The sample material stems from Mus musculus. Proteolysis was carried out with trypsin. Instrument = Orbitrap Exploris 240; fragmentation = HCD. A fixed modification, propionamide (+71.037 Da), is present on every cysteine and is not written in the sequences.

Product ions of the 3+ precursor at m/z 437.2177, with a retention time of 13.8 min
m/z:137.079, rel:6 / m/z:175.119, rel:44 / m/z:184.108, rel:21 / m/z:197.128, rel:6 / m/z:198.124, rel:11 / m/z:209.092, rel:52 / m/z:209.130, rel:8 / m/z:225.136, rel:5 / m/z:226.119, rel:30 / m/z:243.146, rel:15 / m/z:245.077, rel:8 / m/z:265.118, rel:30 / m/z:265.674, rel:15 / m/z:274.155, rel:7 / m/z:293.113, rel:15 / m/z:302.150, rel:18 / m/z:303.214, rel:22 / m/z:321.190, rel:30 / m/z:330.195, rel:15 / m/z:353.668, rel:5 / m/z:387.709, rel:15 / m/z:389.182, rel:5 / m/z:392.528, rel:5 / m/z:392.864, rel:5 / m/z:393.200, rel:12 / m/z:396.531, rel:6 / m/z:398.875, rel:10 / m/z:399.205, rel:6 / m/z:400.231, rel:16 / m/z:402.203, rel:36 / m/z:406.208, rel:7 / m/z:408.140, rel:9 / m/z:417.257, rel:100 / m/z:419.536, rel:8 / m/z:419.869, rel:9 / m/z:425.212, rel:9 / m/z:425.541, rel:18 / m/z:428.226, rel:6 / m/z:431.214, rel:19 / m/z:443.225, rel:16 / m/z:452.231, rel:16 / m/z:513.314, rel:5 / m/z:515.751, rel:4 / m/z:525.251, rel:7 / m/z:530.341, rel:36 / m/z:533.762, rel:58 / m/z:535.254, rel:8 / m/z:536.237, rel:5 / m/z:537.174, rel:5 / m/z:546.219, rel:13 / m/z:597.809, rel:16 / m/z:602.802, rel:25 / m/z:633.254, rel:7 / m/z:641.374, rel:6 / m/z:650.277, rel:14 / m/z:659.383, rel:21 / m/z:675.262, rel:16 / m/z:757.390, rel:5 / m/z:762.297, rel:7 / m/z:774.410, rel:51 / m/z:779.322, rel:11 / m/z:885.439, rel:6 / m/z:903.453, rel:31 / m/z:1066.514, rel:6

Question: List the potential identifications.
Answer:
#1 STVTM(+15.99)DELRNK	confident

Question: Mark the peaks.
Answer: 417.257 is y3, 774.410 is y6, 530.341 is y4, 321.190 is y5-H2O++, 602.802 is y10-H2O++, 659.383 is y5, 431.214 is precursor-H2O+++, 400.231 is y3-NH3, 265.674 is y4++, 387.709 is y6++, 243.146 is y2-H2O, 330.195 is y5++, 209.130 is y3++, 245.077 is int. DE, 762.297 is b7-H2O, 633.254 is b6-H2O, 525.251 is b9++, 641.374 is y5-H2O, 757.390 is y6-NH3, 536.237 is b5, 513.314 is y4-NH3

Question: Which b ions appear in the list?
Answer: b5 and b9.